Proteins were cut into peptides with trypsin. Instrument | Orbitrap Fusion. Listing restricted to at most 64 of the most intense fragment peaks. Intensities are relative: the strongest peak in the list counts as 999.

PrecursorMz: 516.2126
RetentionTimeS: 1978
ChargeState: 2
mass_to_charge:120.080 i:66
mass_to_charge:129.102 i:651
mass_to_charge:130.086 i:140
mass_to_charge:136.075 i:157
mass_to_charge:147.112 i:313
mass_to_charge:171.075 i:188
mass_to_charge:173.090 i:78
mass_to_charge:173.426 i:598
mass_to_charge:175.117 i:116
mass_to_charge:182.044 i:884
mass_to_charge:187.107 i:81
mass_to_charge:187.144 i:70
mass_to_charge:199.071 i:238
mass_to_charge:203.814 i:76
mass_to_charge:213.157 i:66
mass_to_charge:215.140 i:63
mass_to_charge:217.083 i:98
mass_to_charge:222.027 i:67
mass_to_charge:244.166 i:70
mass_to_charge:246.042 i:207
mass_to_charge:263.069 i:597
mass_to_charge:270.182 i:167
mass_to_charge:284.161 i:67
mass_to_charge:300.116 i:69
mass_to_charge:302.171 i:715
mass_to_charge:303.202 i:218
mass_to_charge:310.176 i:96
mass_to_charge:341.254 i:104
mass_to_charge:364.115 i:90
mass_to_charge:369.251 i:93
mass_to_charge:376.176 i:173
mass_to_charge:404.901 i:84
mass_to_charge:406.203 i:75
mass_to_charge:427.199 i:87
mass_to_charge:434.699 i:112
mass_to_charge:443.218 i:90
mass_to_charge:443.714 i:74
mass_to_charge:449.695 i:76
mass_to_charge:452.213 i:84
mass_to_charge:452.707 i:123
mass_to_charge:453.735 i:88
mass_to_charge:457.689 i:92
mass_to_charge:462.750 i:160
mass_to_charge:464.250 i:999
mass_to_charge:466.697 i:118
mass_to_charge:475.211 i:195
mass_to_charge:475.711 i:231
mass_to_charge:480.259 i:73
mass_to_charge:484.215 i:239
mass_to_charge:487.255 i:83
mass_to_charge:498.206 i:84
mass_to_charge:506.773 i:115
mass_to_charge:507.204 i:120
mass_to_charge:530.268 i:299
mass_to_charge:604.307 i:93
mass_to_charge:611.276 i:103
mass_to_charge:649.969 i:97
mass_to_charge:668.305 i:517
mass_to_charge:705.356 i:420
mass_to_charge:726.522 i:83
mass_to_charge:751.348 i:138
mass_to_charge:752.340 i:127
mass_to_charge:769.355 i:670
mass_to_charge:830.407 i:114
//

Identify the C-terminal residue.
Lysine (K).

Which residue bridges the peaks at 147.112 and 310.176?
A difference of 163.064 is observed; it matches tyrosine (Y), residue mass 163.063.

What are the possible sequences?
DM(ox)TGM(ox)PGYK, probability 0.99

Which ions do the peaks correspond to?
147.112 is y1; 310.176 is y2; 464.250 is y4; 668.305 is y6; 769.355 is y7; 263.069 is b2; 364.115 is b3; 129.102 is y1-H2O; 130.086 is y1-NH3; 604.307 is y6-CH4SO; 705.356 is y7-CH4SO; 751.348 is y7-H2O; 376.176 is y7-H2O(2+); 449.695 is y8-H2O(2+); 199.071 is b2-CH4SO; 300.116 is b3-CH4SO; 484.215 is precursor-CH4SO(2+); 507.204 is precursor-H2O(2+); 136.075 is imm Y

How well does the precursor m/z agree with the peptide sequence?
Calculation gives m/z 516.2123, hence an error of +0.7 ppm.